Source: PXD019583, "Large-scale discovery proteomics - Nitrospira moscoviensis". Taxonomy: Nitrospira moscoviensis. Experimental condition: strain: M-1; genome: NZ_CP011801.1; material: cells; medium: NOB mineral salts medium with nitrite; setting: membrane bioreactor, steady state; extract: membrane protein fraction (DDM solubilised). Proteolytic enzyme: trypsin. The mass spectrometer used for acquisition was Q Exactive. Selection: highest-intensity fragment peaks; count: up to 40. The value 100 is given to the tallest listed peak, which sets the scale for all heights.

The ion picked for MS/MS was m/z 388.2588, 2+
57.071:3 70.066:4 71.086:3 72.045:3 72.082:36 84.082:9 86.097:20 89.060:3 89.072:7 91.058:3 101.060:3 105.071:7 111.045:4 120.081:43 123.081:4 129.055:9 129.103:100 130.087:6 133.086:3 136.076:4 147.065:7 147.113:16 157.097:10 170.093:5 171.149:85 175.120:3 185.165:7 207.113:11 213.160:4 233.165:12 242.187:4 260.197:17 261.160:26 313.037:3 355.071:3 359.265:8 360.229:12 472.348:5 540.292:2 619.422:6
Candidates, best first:
- GVFLVLK	confident
Modified residues: none; Calculated mass: 774.5004 Da; Mass error: +3.5 ppm; Intensity explained: 65%; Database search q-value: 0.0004; Protein match: Bifunctional NAD(P)H-hydrate repair enzyme (nnr, A0A0K2GIS6); Location: 420-426; Organism: Nitrospira moscoviensis
Peak annotations: 72.082: imm. V | 84.082: imm. K-NH3 | 86.097: imm. L/I | 120.081: imm. F | 129.103: a2 | 130.087: y1-NH3 | 147.113: y1 | 157.097: b2 | 185.165: internal LV-CO | 213.160: internal LV | 233.165: internal FL-CO | 242.187: y2-H2O | 260.197: y2 | 261.160: internal FL | 359.265: y3 | 360.229: internal VFL | 472.348: y4 | 619.422: y5